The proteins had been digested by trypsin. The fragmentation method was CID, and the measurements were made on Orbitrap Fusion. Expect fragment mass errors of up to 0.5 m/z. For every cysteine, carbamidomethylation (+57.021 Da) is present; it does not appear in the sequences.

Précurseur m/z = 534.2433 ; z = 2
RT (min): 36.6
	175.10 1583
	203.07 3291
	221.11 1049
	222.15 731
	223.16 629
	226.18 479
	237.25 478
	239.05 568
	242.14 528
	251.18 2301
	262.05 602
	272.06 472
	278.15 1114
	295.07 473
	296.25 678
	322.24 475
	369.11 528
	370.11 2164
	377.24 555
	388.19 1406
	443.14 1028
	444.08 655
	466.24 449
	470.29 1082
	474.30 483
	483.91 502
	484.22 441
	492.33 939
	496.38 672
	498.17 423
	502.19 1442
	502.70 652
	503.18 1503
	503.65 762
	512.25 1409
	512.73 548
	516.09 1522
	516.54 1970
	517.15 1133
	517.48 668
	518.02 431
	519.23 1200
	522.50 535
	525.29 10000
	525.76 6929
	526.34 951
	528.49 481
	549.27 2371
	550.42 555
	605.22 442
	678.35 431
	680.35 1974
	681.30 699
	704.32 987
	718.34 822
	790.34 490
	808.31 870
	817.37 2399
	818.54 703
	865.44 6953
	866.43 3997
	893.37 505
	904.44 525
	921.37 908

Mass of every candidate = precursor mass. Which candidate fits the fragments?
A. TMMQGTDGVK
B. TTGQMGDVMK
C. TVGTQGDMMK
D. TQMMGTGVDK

TTGQMGDVMK, option B. Matching the b and y ions to the spectrum gives 6 for A, 13 for B, 4 for C and 6 for D.

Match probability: 99%
Peak assignments:
525.29	p-H2O²⁺
865.44	y8
866.43	y8 M+1
203.07	b2
549.27	y5
370.11	b4-H2O
680.35	y6
175.10	a2
502.19	b5-NH3
388.19	b4
519.23	b5
278.15	y2
492.33	y4
921.37	b9
808.31	y7
681.30	y6 M+1
550.42	y5 M+1
377.24	y3
242.14	b3-H2O
904.44	b9-NH3
893.37	a9
474.30	y4-H2O